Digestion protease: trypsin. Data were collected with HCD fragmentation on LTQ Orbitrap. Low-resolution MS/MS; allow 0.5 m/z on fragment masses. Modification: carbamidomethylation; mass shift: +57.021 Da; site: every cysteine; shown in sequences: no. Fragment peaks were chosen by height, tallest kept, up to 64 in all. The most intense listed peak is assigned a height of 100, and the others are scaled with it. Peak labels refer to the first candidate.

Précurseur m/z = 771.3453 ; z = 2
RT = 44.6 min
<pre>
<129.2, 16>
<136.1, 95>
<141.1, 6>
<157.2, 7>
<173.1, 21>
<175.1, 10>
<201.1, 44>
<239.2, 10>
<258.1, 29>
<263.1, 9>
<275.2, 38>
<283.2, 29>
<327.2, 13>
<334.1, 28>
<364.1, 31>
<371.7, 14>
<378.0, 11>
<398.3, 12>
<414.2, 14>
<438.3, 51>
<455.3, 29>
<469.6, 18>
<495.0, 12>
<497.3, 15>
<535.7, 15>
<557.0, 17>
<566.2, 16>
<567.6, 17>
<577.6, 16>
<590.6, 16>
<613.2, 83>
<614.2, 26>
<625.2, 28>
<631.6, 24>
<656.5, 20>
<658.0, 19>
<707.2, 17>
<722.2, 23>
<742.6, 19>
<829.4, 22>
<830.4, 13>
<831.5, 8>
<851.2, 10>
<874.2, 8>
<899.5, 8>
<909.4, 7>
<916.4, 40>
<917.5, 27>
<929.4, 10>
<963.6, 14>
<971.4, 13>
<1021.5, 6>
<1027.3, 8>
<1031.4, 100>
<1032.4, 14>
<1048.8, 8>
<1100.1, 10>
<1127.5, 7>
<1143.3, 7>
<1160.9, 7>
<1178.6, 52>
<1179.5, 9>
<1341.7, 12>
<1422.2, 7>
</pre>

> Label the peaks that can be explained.
y1 +R = 175.1; y5 = 613.2; y6 +E = 742.6; y6^2 = 371.7; y7 +S = 829.4; y8 +S = 916.4; y9 +D = 1031.4; y10 +F = 1178.6; y11 +Y = 1341.7; b2 +AE = 201.1; b3 +Y = 364.1; b8 = 929.4; y1-H2O = 157.2; y8-NH3 = 899.5; a2 = 173.1; immonium Y = 136.1; y5 isotope = 614.2; y7 isotope = 830.4; y8 isotope = 917.5; y9 isotope = 1032.4; y10 isotope = 1179.5

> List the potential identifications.
AEYFDSSEPVQNR
Estimated probability: 0.99

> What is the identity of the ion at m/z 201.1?
mz=201.1; ion=b2; description=the first 2 residues (AE), charge 1+

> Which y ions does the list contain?
y1, y5, y6, y7, y8, y9, y10 and y11.